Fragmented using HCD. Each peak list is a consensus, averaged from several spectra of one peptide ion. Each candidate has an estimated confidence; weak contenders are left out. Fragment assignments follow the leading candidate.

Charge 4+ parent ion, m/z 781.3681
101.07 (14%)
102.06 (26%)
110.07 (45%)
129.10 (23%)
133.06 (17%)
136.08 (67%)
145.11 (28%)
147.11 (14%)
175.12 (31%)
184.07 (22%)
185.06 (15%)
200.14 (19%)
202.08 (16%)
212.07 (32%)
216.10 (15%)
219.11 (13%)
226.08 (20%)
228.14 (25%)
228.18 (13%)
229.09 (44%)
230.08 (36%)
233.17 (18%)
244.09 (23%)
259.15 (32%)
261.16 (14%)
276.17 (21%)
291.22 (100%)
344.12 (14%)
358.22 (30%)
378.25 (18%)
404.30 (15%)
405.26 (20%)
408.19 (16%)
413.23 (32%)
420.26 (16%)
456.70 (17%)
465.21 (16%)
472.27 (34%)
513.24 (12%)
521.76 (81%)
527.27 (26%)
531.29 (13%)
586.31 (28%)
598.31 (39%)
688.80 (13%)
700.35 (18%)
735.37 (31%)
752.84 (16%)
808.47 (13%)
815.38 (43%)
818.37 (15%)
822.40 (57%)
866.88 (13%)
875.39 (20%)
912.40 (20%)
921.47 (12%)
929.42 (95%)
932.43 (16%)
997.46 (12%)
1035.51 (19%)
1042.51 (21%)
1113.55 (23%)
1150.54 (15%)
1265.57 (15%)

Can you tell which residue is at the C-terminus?
The residue is arginine (R).

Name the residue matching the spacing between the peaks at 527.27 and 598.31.
Subtraction gives 71.04, which matches the residue mass of alanine (A) (71.04).

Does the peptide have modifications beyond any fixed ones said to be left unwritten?
Yes. Mods: an iTRAQ 4-plex tag on the N-terminus.

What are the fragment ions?
175.12 y1; 276.17 y2; 413.23 y3; 527.27 y4; 598.31 y5; 735.37 y6; 822.40 y7; 921.47 y8; 1035.51 y9; 1150.54 y10; 1265.57 y11; 465.21 y12^3+; 818.37 y14^2+; 875.39 y15^2+; 259.15 b1; 358.22 b2; 472.27 b3; 586.31 b4; 700.35 b5; 815.38 b6; 929.42 b7; 1042.51 b8; 1113.55 b9; 688.80 y12-NH3^2+; 752.84 y13-NH3^2+; 866.88 y15-NH3^2+; 912.40 b7-NH3; 200.14 internal-NL-CO; 202.08 internal-ND-CO; 216.10 internal-QD-CO; 219.11 internal-AF; 228.14 internal-NL; 229.09 internal-NN; 230.08 internal-ND; 233.17 internal-FL-CO; 244.09 internal-QD; 261.16 internal-FL; 344.12 internal-NND; 101.07 immonium Q; 110.07 immonium H; 145.11 whole tag

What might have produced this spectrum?
(+144.10)-NVNNNDNLAFLNNQQDDNVSHANHTR
Confidence in the match: 99%
Not ruled out: -